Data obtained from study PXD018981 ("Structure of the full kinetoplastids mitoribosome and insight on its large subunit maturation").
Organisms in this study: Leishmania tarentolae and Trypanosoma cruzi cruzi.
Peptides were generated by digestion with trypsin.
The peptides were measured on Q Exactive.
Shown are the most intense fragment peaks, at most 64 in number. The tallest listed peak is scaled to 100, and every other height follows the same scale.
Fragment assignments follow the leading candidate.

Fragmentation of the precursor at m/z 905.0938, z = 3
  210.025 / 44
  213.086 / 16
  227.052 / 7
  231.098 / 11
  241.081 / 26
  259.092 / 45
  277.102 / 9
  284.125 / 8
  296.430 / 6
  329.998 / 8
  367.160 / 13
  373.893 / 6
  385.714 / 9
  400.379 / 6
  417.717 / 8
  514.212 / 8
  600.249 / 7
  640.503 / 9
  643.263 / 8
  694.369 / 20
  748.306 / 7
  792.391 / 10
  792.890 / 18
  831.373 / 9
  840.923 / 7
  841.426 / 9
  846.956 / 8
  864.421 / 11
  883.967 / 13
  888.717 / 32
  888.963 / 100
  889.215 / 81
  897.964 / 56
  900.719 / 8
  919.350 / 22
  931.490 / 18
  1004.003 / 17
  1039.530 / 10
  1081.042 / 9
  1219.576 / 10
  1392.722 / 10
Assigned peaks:
* 277.102 = y2 +EE
* 919.350 = y8
* 931.490 = b9
* 792.890 = b15 2+
* 841.426 = b16 2+ +P
* 897.964 = b17 2+ +I
* 1004.003 = b19 2+ +PD
* 1039.530 = b20 2+ +A
* 259.092 = y2-H2O
* 888.963 = b17-H2O 2+
* 1081.042 = b21-H2O 2+
* 213.086 = PD internal
* 231.098 = TE internal
* 284.125 = PDA internal
* 514.212 = PDATE internal
Best match: VLC(cam)SSGAKKPPSGWEPIPDATEEEE
Confidence: probable, 90%
Mods: carbamidomethylation on C3; Error: +0.3 ppm; Explained intensity: 48%; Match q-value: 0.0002; Neutral mass: 2712.260 Da